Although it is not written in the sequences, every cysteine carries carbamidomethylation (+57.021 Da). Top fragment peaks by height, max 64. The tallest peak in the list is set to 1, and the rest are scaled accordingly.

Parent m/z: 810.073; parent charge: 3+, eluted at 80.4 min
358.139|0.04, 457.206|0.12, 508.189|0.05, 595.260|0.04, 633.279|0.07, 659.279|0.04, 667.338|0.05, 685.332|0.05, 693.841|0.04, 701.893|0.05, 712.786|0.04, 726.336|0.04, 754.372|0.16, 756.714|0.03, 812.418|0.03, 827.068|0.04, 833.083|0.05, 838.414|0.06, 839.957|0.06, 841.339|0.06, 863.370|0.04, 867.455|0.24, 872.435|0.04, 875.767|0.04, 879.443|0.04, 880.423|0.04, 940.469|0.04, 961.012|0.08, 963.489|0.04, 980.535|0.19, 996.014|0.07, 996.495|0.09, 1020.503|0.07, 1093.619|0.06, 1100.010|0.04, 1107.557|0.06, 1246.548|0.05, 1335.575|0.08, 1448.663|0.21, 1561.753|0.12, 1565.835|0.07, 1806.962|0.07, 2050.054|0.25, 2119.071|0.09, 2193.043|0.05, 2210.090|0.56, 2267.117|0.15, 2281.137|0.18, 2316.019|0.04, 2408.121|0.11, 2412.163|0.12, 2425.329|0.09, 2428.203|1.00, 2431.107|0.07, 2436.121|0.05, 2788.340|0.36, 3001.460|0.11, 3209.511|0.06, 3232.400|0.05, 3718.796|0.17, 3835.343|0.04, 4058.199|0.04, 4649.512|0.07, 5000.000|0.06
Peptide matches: {"FACENQLYTHALIISYLTDR": 0.99}
Modified residues: only the fixed ones
Chemical formula: C109H166N28O33S
Explained intensity: 56%
Bonds covered: 13 of 19
Neutral mass: 2427.197 Da
Stretches of unproven order: T9-A11, Y16-R20
Peak assignments: 508.189 b4, 659.279 b11-H2O++, 667.338 y5, 701.893 y12++, 754.372 y6, 839.957 y14++, 863.370 b7, 867.455 y7, 872.435 b15-H2O++, 961.012 y16++, 980.535 y8, 1093.619 y9, 1246.548 b10-H2O, 1335.575 b11, 1448.663 b12, 1561.753 b13, 1565.835 y13, 1806.962 y15, 2050.054 y17, 2193.043 y18-NH3, 2210.090 y18, 2281.137 y19, 2428.203 precursor

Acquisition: The sample material stems from Adineta vaga. Conditions of this sample: material: whole animal soluble protein extract. The protease here was trypsin. Spectra from timsTOF Pro.